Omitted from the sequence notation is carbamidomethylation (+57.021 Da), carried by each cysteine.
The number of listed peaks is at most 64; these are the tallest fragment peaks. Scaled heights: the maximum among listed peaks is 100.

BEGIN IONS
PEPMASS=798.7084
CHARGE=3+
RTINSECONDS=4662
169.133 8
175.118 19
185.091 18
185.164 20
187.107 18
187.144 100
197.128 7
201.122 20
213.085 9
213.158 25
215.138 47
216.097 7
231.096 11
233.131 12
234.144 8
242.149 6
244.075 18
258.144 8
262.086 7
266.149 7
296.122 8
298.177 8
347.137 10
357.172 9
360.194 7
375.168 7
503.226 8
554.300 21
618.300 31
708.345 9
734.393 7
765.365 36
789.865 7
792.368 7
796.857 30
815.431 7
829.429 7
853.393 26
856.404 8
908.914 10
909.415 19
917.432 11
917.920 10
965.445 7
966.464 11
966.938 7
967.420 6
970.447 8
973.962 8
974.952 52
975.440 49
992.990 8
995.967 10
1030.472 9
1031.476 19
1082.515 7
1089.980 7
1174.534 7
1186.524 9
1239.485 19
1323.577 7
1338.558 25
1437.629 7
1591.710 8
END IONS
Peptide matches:
- SVCTLQITDTTGSHQFPAM(+15.99)QR 0.99
PTMs: oxidation on M19
Share of listed intensity explained: 29%
Protein's organism: Mus musculus
Neutral mass: 2393.103 Da
Residues the ladder does not order: S1-V2, T8-T11, G12-S13, H14-Q15, P17-Q20
Peak identities: 175.118 y1, 187.107 b2, 347.137 b3, 375.168 internal CTL, 503.226 internal CTLQ, 554.300 y5-CH4SO, 618.300 y5, 765.365 y6, 796.857 y14++, 829.429 y7-CH4SO, 853.393 y15++, 908.914 y16-NH3++, 909.415 y16-NH3++ 13C, 917.432 y16++, 965.445 y17-NH3++, 973.962 y17++, 1030.472 y8, 1174.534 y10

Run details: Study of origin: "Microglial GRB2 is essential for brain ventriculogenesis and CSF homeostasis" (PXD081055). Sample from Mus musculus. Sample details: material: whole brain; genotype: wild type (Grb2 fl/fl control). Enzymatic digestion was performed using trypsin. Which instrument and fragmentation? Q Exactive Plus and HCD.